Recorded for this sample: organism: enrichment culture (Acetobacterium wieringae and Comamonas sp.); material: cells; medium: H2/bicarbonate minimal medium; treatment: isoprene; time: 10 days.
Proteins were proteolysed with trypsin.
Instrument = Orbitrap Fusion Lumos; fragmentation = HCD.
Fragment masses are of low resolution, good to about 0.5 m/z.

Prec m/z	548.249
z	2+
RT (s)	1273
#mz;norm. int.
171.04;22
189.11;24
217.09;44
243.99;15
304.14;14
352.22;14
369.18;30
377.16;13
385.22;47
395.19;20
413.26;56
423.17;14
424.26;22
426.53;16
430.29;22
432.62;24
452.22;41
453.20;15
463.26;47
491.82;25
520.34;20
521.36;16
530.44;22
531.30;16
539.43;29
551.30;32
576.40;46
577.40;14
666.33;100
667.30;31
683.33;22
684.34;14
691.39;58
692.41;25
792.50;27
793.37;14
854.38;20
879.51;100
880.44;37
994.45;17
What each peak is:
mz,ion
463.26,y4
576.40,y5
691.39,y6
792.50,y7
879.51,y8
994.45,y9
217.09,b2
304.14,b3
520.34,b5
189.11,a2
377.16,a4
539.43,parent-H2O 2+
577.40,y5 isotope
692.41,y6 isotope
793.37,y7 isotope
880.44,y8 isotope
Interpretation: TDSTDISNSR
P(correct): 99%
Modified residues: none
Elemental formula: C41H70N14O21
Monoisotopic mass: 1094.4840 Da
Matched intensity: 45%
Bonds covered: 6 of 9
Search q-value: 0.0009
Order not shown by the fragments: S7-R10